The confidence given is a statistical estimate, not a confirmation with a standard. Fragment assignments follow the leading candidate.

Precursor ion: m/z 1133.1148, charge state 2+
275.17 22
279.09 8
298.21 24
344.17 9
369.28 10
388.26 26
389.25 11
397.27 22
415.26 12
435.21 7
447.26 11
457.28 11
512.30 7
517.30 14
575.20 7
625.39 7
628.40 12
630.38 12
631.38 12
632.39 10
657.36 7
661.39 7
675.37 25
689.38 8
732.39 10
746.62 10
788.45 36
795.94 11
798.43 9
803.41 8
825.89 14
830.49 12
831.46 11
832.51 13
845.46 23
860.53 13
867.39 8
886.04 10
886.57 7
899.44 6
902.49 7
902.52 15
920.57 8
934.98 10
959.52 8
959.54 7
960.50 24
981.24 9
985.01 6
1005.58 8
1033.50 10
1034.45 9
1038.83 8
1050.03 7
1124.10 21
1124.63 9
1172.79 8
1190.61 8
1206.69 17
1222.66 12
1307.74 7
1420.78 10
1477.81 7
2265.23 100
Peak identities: 275.17 -> y2 | 388.26 -> y3 | 517.30 -> y4 | 630.38 -> y5 | 830.49 -> y7 | 1420.78 -> y13 | 1477.81 -> y14 | 795.94 -> y15²⁺ | 934.98 -> y17²⁺ | 298.21 -> b3 | 397.27 -> b4 | 675.37 -> b6 | 788.45 -> b7 | 845.46 -> b8 | 902.49 -> b9 | 959.52 -> b10 | 657.36 -> b6-H2O | 369.28 -> a4 | 1124.10 -> precursor-H2O²⁺ | 2265.23 -> precursor | 447.26 -> int. IAVY
Top candidate: IIAVYDLGGGTFDISILEIQK
How sure: 99%
Formula: C105H169N23O32
Calculated monoisotopic mass: 2264.2304 Da
Precursor mass error: -6.8 ppm
Backbone bonds with an ion: 12 of 20
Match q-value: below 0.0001
Neutral mass: 2264.215 Da

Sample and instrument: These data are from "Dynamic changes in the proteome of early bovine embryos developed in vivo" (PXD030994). Sample origin: Bos taurus. The study follows proteome changes across preimplantation development of bovine embryos produced in vivo in superovulated, inseminated donor cows. Pools of embryos at successive stages (8-12 cell, morula, compact morula, blastocyst in these runs) were compared by label-free spectral counting, with pairwise comparisons between consecutive stages. Recorded for this sample: strain: Holstein (donor dams); material: pooled embryos; setting: developed in vivo; time: blastocyst. Enzyme: trypsin. Spectra from timsTOF Pro.